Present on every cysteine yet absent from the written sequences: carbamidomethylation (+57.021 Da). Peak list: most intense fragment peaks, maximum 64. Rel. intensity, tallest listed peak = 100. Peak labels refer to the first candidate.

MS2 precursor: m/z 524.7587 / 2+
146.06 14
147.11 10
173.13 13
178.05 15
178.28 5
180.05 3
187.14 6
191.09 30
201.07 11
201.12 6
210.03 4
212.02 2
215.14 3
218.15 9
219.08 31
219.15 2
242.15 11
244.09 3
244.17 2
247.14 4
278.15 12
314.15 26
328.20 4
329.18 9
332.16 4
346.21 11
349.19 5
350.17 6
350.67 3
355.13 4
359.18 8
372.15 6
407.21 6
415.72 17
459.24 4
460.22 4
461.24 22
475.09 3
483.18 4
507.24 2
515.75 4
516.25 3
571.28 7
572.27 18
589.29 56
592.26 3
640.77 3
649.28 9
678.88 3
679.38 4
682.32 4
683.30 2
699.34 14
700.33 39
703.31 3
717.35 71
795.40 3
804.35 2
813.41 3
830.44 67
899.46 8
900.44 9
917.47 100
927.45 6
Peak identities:
147.11: y(1)
191.09: a(2)
201.07: b(2)-H2O
201.12: y(2)-NH3
218.15: y(2)
219.08: b(2)
242.15: int. LQ
244.09: int. QD
314.15: b(3)-H2O
328.20: y(3)-H2O
329.18: y(3)-NH3
332.16: b(3)
346.21: y(3)
350.17: y(6)-H2O^2
350.67: y(6)-NH3^2
359.18: y(6)^2
372.15: int. QQD
407.21: y(7)-NH3^2
415.72: y(7)^2
459.24: y(8)^2
460.22: b(4)
461.24: y(4)
515.75: prec-H2O^2
516.25: prec-NH3^2
571.28: y(5)-H2O
572.27: y(5)-NH3
589.29: y(5)
699.34: y(6)-H2O
700.33: y(6)-NH3
703.31: b(6)
717.35: y(6)
813.41: y(7)-NH3
830.44: y(7)
899.46: y(8)-H2O
900.44: y(8)-NH3
917.47: y(8)
Interpretation: MSLQQDQAK
Reliability: very strong
Modified residues: none | Elemental formula: C42H73N13O16S | Theoretical neutral mass: 1047.5019 Da | Intensity explained: 82% | Protein's organism: Homo sapiens | Neutral mass: 1047.503 Da | Stretches of unproven order: none

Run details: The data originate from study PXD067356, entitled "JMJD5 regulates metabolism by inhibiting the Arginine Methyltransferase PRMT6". Species listed for the study: Homo sapiens and Mus musculus. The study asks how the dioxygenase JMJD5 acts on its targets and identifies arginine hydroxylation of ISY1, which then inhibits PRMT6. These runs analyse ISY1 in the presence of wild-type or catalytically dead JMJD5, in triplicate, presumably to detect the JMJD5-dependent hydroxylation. Protein cleavage by trypsin. Spectra were recorded on Orbitrap Fusion Lumos using HCD fragmentation.